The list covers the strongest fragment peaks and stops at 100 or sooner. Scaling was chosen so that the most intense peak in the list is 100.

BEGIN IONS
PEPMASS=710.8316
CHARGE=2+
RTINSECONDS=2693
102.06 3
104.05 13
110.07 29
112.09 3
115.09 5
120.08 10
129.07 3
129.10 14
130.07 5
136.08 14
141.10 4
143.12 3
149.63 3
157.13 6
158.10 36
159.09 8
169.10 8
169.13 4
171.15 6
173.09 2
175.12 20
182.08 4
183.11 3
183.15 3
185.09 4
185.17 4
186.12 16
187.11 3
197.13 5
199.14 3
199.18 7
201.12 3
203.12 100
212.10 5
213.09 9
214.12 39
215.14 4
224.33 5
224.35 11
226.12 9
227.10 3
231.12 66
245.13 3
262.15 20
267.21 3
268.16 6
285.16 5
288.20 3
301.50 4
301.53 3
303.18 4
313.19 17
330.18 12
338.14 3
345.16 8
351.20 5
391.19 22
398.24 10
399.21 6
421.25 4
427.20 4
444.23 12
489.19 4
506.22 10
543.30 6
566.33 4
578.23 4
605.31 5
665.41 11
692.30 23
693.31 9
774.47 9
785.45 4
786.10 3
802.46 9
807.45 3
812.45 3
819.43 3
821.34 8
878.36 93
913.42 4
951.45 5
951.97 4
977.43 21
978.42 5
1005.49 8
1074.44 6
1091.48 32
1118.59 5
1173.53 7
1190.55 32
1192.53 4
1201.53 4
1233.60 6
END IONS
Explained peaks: nothing assigned
Leading candidate: unassigned
Neutral mass: 1419.649 Da

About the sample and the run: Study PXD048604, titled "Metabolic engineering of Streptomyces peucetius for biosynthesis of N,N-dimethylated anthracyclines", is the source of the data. Sample species: Streptomyces peucetius subsp. caesius. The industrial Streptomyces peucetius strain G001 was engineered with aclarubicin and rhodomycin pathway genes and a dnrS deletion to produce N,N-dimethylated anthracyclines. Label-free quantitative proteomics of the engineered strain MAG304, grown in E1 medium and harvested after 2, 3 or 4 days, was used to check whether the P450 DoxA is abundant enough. Protein digestion was performed with trypsin. Fragmentation by HCD; spectra measured on Q Exactive HF.